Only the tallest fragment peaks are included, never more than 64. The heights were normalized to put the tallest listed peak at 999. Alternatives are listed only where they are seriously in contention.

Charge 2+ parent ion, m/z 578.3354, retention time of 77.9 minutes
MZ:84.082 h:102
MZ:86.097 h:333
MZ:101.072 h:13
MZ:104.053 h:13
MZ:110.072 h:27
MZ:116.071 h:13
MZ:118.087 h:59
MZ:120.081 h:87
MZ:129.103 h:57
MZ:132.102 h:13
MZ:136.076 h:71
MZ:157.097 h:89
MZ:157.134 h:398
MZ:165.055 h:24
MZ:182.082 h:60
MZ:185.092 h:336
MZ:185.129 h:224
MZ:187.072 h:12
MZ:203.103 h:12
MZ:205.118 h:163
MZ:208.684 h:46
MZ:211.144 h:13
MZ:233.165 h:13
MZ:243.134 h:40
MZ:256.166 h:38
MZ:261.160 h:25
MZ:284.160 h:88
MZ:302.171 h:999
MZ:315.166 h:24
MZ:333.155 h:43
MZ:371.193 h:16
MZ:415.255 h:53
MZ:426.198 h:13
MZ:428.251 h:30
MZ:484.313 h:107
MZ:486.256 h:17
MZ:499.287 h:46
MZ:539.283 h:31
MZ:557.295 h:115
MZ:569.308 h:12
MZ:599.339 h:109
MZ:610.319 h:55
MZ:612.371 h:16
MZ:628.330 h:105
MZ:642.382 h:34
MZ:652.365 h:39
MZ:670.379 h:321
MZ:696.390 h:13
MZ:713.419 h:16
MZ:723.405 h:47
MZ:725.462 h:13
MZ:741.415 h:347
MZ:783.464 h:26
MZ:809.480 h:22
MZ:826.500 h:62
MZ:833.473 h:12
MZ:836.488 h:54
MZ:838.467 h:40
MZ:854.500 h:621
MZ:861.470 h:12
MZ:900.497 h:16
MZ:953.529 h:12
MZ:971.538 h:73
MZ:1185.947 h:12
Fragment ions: 118.087 is y1 +V; 205.118 is y2 +S; 302.171 is y3 +P; 415.255 is y4 +L; 900.497 is y8; 971.538 is y9 +A; 185.129 is b2 +AL; 256.166 is b3 +A; 371.193 is b4 +D; 499.287 is b5 +K; 628.330 is b6 +E; 741.415 is b7 +L; 854.500 is b8 +L; 284.160 is y3-H2O; 953.529 is y9-H2O; 610.319 is b6-H2O; 723.405 is b7-H2O; 836.488 is b8-H2O; 157.134 is a2; 713.419 is a7; 826.500 is a8; 157.097 is internal-PS-CO; 185.092 is internal-PS; 187.072 is internal-AD; 211.144 is internal-LP; 243.134 is internal-EL; 315.166 is internal-ADK; 428.251 is internal-LADK; 484.313 is internal-KELL; 486.256 is internal-DKEL; 84.082 is imm K-NH3; 86.097 is imm L/I
Leading candidate: ALADKELLPSV
Probability: 99%
Elemental formula: C52H90N12O17
Theoretical neutral mass: 1154.6547 Da
Protein match: Ferroptosis suppressor protein 1 (AIFM2, Q9BRQ8)
Observed mass: 1154.656 Da
Residues the ladder does not order: A1-L2

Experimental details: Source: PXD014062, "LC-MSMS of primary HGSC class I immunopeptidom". The sample analysed here came from Homo sapiens. Experimental condition: material: ovarian tumor tissue; clinical group: high-grade serous ovarian carcinoma; extract: MHC class I immunoprecipitated peptides (W6/32). A protease was not used on the sample before the peptides were measured. Instrument | Q Exactive HF.